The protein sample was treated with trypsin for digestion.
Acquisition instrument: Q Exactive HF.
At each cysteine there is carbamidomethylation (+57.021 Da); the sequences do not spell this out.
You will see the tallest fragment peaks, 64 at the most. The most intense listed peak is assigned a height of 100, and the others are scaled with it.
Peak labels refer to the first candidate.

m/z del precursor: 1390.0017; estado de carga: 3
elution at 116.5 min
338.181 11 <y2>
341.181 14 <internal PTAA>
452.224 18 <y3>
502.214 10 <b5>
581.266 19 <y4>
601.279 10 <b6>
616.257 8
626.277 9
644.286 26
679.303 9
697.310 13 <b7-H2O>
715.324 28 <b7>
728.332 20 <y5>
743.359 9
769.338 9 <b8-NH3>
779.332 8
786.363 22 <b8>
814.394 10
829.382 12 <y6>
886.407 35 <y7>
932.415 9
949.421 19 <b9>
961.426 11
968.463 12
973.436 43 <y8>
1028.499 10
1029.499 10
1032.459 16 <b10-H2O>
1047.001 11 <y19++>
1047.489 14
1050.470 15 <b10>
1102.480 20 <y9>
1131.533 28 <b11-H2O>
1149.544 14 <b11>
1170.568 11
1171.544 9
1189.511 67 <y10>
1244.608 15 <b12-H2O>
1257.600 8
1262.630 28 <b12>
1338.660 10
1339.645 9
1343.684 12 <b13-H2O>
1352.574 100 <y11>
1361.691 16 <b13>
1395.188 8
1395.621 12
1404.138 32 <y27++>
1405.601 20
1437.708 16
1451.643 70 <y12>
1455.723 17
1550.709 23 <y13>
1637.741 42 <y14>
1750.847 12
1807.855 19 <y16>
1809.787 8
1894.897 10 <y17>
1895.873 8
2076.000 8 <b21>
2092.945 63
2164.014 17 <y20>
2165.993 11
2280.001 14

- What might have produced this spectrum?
  AVSDEVNAYTVIVPTAASTDAPTSGLSVVYSESGTFENYR
How sure: 0.99

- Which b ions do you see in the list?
  b5, b6, b7, b8, b9, b10, b11, b12, b13 and b21.

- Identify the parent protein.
  Glycerol dehydrogenase (gldA, A0ABM5LTC0), residues 137 to 176.

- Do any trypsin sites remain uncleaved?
  Missed sites: 0.

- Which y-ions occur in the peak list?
  y2, y3, y4, y5, y6, y7, y8, y9, y10, y11, y12, y13, y14, y16, y17, y19, y20 and y27.